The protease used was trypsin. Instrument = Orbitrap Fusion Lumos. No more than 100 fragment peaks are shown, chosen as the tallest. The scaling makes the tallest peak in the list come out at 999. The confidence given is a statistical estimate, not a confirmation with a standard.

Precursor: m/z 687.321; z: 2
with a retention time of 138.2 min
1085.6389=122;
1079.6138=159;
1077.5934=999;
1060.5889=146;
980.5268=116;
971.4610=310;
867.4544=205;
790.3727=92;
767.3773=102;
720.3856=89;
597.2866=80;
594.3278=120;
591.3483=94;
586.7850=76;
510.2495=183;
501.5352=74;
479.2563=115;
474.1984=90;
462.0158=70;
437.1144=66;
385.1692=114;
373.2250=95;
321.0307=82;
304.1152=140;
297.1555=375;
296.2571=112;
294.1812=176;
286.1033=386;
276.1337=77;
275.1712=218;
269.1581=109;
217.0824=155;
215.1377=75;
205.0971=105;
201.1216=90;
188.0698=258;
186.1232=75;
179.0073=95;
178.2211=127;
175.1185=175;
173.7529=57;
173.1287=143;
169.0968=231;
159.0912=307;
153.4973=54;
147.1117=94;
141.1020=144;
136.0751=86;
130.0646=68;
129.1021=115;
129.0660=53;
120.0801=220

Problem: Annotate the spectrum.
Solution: {"immonium W": 159.0912, "y1": 205.0971, "b2": 217.0824, "y2": 276.1337, "b3-H2O": 286.1033, "int VPP": 294.1812, "b3": 304.1152, "b4-H2O": 385.1692, "int TDWA": 474.1984, "b6": 597.2866, "y8": 971.4610}

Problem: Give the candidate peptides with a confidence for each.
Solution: SESVPPVTDWAW
Assignment confidence: 0.99
Competing matches: -